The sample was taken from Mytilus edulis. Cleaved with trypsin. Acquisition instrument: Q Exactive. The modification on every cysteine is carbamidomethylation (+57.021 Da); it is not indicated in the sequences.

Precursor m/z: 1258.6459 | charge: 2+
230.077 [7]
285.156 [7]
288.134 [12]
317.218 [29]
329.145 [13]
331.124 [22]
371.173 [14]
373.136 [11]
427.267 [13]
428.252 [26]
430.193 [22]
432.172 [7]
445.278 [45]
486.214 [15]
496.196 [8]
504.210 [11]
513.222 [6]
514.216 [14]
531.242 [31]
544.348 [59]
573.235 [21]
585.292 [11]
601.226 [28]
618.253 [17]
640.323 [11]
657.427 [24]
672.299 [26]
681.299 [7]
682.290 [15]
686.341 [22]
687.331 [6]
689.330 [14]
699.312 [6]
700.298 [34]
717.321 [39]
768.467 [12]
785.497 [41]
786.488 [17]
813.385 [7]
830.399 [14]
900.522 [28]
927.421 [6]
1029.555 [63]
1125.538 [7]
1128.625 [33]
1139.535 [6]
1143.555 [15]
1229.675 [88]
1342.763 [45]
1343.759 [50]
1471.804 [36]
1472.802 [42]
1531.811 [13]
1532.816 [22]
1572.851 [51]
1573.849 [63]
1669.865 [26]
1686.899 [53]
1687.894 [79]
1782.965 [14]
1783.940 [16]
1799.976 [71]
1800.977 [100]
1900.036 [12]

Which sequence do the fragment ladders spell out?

From precursor m/z 1258.6459 and charge 2+, the neutral mass comes to 2515.277 Da.

Here is the y series, read from the C-terminus and starting from water plus a proton (19.018):
y? 317.218: +298.200 = an unresolved gap
y? 445.278: +128.060 = Q
y? 544.348: +99.070 = V
y? 657.427: +113.079 = L/I
y? 785.497: +128.070 = Q
y? 900.522: +115.025 = D
y? 1029.555: +129.033 = E
y? 1128.625: +99.070 = V
y? 1229.675: +101.050 = T
y? 1342.763: +113.088 = L/I
y? 1471.804: +129.041 = E
y? 1572.851: +101.047 = T
y? 1686.899: +114.048 = N
y? 1799.976: +113.077 = L/I
End of the y ladder to MH+: 716.31 = an unresolved gap

Starting from a proton (1.007), the b series reads from the N-terminus:
b2 288.134: +287.127 = possibly M + R, or T + W (order not shown)
b4 504.210: +216.076 = possibly D + T, or E + S (order not shown)
b5 618.253: +114.043 = N
b6 717.321: +99.068 = V
b7 830.399: +113.078 = L/I

From these steps alone: [287.127][216.076]NVLNTELTVEDQLVQ[298.200]. Mass does not tell L from I, so L stands for either.

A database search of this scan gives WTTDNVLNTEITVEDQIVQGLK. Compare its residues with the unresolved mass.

Gap 287.127 -> WT (287.127)
Gap 216.076 -> TD (216.075)
Gap 298.200 -> GLK (298.200)
Whole peptide: calculated 2515.281 Da, measured 2515.277.

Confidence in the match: 99%
Peaks accounted for:
int(DN) 230.077
int(VQG) 285.156
b(2) 288.134
y(3) 317.218
int(DNV) 329.145
int(TDN) 331.124
b(3)-H2O 371.173
int(EDQ) 373.136
y(4)-H2O 427.267
y(4)-NH3 428.252
int(TDNV) 430.193
int(TTDN) 432.172
y(4) 445.278
b(4) 504.210
y(5) 544.348
b(5)-NH3 601.226
b(5) 618.253
y(6) 657.427
a(6) 689.330
b(6)-H2O 699.312
b(6)-NH3 700.298
b(6) 717.321
y(7)-NH3 768.467
y(7) 785.497
b(7)-NH3 813.385
b(7) 830.399
y(8) 900.522
b(8)-NH3 927.421
y(9) 1029.555
y(10) 1128.625
y(11) 1229.675
y(12) 1342.763
y(12) M+1 1343.759
y(13) 1471.804
y(13) M+1 1472.802
y(14) 1572.851
y(14) M+1 1573.849
y(15)-NH3 1669.865
y(15) 1686.899
y(15) M+1 1687.894
y(16)-NH3 1782.965
y(16) 1799.976
y(16) M+1 1800.977